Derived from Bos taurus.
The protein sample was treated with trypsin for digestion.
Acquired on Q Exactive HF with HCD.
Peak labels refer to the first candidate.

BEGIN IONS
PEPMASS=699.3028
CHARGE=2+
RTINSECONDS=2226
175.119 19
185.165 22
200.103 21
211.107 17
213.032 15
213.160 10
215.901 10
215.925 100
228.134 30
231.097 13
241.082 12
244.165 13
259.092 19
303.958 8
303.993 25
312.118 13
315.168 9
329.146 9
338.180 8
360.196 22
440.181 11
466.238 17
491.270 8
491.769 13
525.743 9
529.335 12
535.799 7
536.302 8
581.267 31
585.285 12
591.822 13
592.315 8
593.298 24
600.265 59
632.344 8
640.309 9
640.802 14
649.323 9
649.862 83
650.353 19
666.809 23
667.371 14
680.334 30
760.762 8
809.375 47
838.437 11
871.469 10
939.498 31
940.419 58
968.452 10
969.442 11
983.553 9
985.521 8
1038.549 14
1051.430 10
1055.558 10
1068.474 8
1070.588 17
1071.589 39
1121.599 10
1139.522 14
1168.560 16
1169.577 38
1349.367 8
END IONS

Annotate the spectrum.
| m/z | ion |
|---|---|
| 175.119 | y1 +R |
| 338.180 | y2 +Y |
| 466.238 | y3 +Q |
| 581.267 | y4 +D |
| 680.334 | y5 +V |
| 809.375 | y6 +E |
| 940.419 | y7 +M |
| 1068.474 | y8 +Q |
| 1139.522 | y9 +A |
| 259.092 | b2 +EE |
| 525.743 | y8-H2O++ |
| 241.082 | b2-H2O |
| 312.118 | b3-H2O |
| 440.181 | b4-H2O |
| 231.097 | a2 |
| 329.146 | internal EAQ |

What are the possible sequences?
EEAQMEVDQYR
Conf.: almost certain

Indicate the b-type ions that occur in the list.
b2.

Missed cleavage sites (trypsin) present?
There are none.

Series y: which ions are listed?
y1, y2, y3, y4, y5, y6, y7, y8 and y9.

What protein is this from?
V-type proton ATPase subunit G 2 (ATP6V1G2, Q0VCV6), residues 38 to 48.